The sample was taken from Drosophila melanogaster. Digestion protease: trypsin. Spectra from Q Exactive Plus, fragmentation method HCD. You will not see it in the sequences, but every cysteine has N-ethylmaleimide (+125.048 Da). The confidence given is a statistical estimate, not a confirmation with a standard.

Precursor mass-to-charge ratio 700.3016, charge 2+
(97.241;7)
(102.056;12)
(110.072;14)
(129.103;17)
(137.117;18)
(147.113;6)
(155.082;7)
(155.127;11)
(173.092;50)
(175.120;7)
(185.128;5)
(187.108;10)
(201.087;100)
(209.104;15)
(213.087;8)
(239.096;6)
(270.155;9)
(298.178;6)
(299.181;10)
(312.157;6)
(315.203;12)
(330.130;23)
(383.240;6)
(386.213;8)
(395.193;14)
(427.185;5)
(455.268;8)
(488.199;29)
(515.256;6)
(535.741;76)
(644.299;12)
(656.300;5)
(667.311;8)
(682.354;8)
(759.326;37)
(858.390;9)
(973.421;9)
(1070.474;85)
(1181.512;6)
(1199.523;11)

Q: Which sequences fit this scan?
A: AEEPDVDEESGSK[+8.0142]
Confidence in the match: 0.99
Competing matches: none found

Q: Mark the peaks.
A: 155.127: y1 | 299.181: y3 | 386.213: y4 | 515.256: y5 | 644.299: y6 | 759.326: y7 | 858.390: y8 | 973.421: y9 | 1070.474: y10 | 535.741: y10²⁺ | 1199.523: y11 | 201.087: b2 | 330.130: b3 | 427.185: b4 | 137.117: y1-H2O | 1181.512: y11-H2O | 173.092: a2 | 213.087: internal PD | 312.157: internal PDV | 102.056: immonium E

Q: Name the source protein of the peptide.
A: Recombination repair protein 1 (Rrp1, P27864), residues 384 to 396.

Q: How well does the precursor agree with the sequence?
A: Using the theoretical m/z of 700.3012, one obtains an error of +0.6 ppm.